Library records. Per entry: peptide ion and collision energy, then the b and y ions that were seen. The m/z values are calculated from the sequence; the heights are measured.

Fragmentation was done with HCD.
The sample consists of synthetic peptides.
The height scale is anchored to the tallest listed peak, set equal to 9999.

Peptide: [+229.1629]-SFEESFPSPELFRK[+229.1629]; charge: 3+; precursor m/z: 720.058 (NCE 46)
[317.202, 6699] <b1> | [376.276, 7597] <y1> | [396.768, 1200] <y4++> | [461.290, 200] <y5++> | [464.271, 4499] <b2>
[509.816, 1200] <y6++> | [532.377, 500] <y2> | [593.313, 9198] <b3> | [601.858, 1700] <y8++> | [675.393, 300] <y9++>
[679.445, 500] <y3> | [718.909, 300] <y10++> | [722.356, 9999] <b4> | [783.430, 500] <y11++> | [792.529, 1200] <y4>
[809.388, 7900] <b5> | [921.572, 200] <y5> | [956.456, 1999] <b6> | [1018.625, 1600] <y6> | [1105.657, 700] <y7>
[1140.541, 300] <b8> | [1202.709, 2800] <y8> | [1349.778, 300] <y9> | [1436.810, 500] <y10> | [1565.853, 200] <y11>
[1626.789, 200] <b12>

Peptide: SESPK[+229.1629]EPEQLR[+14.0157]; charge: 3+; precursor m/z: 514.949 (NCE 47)
[189.135, 8998] <y1> | [217.082, 9999] <b2> | [302.219, 1400] <y2> | [304.114, 700] <b3> | [328.690, 700] <y5++>
[430.277, 3701] <y3> | [559.320, 3100] <y4> | [571.840, 1300] <y7++> | [620.367, 2099] <y8++> | [656.373, 9701] <y5>
[663.883, 1000] <y9++> | [785.415, 900] <y6>

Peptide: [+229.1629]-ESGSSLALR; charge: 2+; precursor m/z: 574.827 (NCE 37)
[175.119, 6699] <y1> | [288.203, 600] <y2> | [359.213, 1600] <b1> | [446.245, 600] <b2> | [472.324, 400] <y4>
[503.266, 700] <b3> | [559.356, 400] <y5> | [590.298, 1300] <b4> | [646.388, 200] <y6> | [677.330, 7201] <b5>
[703.410, 1300] <y7> | [790.414, 9999] <b6> | [861.452, 7797] <b7> | [974.536, 2199] <b8>

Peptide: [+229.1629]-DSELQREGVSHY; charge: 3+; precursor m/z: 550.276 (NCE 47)
[182.081, 1600] <y1> | [319.140, 1800] <y2> | [345.197, 3798] <b1> | [406.172, 400] <y3> | [432.229, 2500] <b2>
[479.761, 1899] <b6++> | [544.283, 1800] <b7++> | [544.778, 600] <y9++> | [561.272, 9999] <b3> | [572.793, 4799] <b8++>
[622.328, 1200] <b9++> | [665.844, 500] <b10++> | [674.356, 5297] <b4> | [802.414, 2900] <b5> | [1144.580, 800] <b8>

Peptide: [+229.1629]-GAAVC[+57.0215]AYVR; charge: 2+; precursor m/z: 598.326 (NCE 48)
[175.119, 9999] <y1> | [274.187, 1200] <y2> | [287.192, 2199] <b1> | [358.229, 3798] <b2> | [429.266, 9501] <b3>
[437.251, 500] <y3> | [508.288, 800] <y4> | [528.334, 6098] <b4> | [668.318, 200] <y5> | [688.365, 3701] <b5>
[759.402, 1400] <b6> | [767.387, 200] <y6> | [838.424, 200] <y7> | [909.461, 100] <y8> | [922.465, 200] <b7>

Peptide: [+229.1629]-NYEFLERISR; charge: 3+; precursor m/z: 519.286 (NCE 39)
[175.119, 5497] <y1> | [262.151, 1999] <y2> | [266.172, 4299] <y4++> | [330.693, 500] <y5++> | [344.213, 4499] <b1>
[375.235, 3300] <y3> | [387.235, 600] <y6++> | [460.769, 7001] <y7++> | [507.276, 6498] <b2> | [525.291, 600] <y8++>
[531.336, 500] <y4> | [591.311, 1800] <b7++> | [606.822, 1400] <y9++> | [636.319, 9999] <b3> | [647.853, 300] <b8++>
[660.379, 300] <y5> | [691.369, 1800] <b9++> | [773.463, 200] <y6> | [783.387, 3601] <b4> | [896.472, 600] <b5>
[920.531, 200] <y7> | [1025.514, 400] <b6>